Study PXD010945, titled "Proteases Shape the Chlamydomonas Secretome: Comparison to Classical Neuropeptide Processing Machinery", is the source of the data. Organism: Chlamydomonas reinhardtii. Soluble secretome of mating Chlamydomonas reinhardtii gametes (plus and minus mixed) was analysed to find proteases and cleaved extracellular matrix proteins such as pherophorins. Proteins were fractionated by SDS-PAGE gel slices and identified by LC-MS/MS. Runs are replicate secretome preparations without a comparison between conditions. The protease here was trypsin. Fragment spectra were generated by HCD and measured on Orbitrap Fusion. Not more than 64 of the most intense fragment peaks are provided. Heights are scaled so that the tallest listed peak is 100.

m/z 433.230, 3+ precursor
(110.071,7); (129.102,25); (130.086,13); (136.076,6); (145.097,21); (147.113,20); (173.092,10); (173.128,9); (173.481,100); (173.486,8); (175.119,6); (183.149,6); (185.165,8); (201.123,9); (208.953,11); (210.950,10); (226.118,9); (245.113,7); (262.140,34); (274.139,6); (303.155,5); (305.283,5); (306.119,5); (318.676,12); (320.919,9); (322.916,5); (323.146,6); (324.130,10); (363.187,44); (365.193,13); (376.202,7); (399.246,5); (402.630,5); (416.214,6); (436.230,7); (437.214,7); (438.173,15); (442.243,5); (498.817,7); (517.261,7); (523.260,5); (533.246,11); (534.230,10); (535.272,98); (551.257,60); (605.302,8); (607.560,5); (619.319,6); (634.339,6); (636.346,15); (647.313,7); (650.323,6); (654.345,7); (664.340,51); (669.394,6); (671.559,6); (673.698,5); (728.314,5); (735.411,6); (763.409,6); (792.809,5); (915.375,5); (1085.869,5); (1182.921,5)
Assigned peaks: immonium H = 110.071 | y1-H2O+ = 129.102 | y1-NH3+ = 130.086 | y1+ = 147.113 | y3-H2O++ = 173.092 | int VT-CO = 173.128 | int VT = 201.123 | y2-NH3+ = 245.113 | y2+ = 262.140 | int TAT = 274.139 | int NHA = 323.146 | int HAD = 324.130 | y3+ = 363.187 | b3+ = 365.193 | y4-H2O+ = 416.214 | b4+ = 436.230 | int HADL = 437.214 | int NHAD = 438.173 | y5-H2O+ = 517.261 | a5+ = 523.260 | b5-H2O+ = 533.246 | b5-NH3+ = 534.230 | y5+ = 535.272 | b5+ = 551.257 | y6+ = 634.339 | a6+ = 636.346 | b6-NH3+ = 647.313 | b6+ = 664.340 | a7+ = 735.411 | b7+ = 763.409
Likeliest peptide: LNHADLVTATDK, probability 99%
Molecular formula: C55H92N16O20
Explained intensity: 62%
Cleavages seen: 8 of 11
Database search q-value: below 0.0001
Species: Chlamydomonas reinhardtii
Measured neutral mass: 1296.668 Da